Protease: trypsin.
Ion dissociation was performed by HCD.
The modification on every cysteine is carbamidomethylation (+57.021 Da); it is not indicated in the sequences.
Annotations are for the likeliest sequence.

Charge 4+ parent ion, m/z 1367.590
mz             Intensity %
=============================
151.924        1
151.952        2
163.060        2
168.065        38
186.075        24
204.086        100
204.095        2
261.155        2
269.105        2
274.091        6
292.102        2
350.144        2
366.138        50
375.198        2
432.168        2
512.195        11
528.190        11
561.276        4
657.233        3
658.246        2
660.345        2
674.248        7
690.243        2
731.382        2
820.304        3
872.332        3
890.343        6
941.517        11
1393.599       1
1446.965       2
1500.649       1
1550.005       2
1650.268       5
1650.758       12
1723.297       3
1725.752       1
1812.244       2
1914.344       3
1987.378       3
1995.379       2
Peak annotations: -
Sequences that fit: unidentified
Observed mass: 5466.331 Da